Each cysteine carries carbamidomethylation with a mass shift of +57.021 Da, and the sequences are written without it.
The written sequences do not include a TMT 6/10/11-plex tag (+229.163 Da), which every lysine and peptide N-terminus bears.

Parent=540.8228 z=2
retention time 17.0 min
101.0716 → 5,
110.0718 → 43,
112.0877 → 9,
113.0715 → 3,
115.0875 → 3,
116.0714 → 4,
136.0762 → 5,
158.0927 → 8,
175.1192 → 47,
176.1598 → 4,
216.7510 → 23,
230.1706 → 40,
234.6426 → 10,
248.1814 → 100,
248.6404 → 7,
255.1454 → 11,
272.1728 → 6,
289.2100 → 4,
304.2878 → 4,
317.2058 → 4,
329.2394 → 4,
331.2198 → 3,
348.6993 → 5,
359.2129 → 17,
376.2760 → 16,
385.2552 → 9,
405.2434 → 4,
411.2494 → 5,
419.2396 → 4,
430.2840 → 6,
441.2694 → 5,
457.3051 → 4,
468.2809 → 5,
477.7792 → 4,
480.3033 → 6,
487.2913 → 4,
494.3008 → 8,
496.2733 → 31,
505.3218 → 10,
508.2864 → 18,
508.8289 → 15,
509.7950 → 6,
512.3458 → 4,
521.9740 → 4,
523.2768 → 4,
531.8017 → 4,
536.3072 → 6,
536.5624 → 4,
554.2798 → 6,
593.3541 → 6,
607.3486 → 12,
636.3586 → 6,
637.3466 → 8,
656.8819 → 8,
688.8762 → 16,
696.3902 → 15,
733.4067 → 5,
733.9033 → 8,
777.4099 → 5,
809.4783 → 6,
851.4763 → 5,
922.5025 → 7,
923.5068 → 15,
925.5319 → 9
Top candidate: EHLSLPR, low, 60%
Peak labels: immonium H at 110.0718 | immonium R-NH3 at 112.0877 | y1-NH3 at 158.0927 | y1 at 175.1192 | intact tag at 230.1706 | y2-NH3 at 255.1454 | y2 at 272.1728 | a1 at 331.2198 | b4²⁺ at 348.6993 | b1 at 359.2129 | y3 at 385.2552 | b5²⁺ at 405.2434 | a2 at 468.2809 | b2 at 496.2733 | b4 at 696.3902 | b5 at 809.4783

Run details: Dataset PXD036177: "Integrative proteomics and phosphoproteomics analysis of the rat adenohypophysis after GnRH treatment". Material from Rattus norvegicus was analysed. Experimental condition: material: adenohypophysis; multiplexed conditions: negative control and GnRH (gonadorelin) treated. The digesting enzyme was trypsin. Fragment spectra were generated by HCD and measured on Q Exactive HF.